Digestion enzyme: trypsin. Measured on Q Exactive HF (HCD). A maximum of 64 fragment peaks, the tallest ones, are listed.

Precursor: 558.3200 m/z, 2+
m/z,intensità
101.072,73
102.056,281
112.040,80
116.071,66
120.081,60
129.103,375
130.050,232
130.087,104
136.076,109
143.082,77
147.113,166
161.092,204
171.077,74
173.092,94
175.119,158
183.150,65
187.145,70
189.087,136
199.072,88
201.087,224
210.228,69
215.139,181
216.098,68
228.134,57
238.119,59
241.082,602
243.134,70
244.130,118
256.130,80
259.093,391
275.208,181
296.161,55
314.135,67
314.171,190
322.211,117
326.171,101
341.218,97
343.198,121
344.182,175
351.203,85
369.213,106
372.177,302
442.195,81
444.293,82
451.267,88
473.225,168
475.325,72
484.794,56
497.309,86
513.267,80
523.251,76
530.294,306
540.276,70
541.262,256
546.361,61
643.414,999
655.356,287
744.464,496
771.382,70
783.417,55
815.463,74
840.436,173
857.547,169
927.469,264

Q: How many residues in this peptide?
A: The peptide has 10 residues.

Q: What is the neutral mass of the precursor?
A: Subtract 1.00728 from the m/z and multiply the result by 2: 1114.625 Da.

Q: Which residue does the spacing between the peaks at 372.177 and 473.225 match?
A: Taking the difference yields 101.048, in agreement with threonine (T), residue mass 101.048.

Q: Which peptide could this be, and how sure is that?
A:
1. (ac)-SELTPASIKK [secure, 99%]

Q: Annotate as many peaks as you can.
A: 102.056: a1 | 129.103: y1-H2O | 130.050: b1 | 130.087: y1-NH3 | 147.113: y1 | 187.145: internal LT-CO | 215.139: internal LT | 238.119: internal PAS-H2O | 241.082: b2-H2O | 243.134: internal EL | 256.130: internal PAS | 259.093: b2 | 275.208: y2 | 322.211: y6++ | 344.182: a3 | 369.213: internal PASI | 372.177: b3 | 473.225: b4 | 475.325: y4 | 484.794: y9-H2O++ | 497.309: internal PASIK | 546.361: y5 | 643.414: y6 | 744.464: y7 | 857.547: y8

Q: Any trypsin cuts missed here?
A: 1: after K9.

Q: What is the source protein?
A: Heterogeneous nuclear ribonucleoprotein U-like protein 1 (LOC116303734, A0A6P8IS67, Actinia tenebrosa), residues 2 to 11.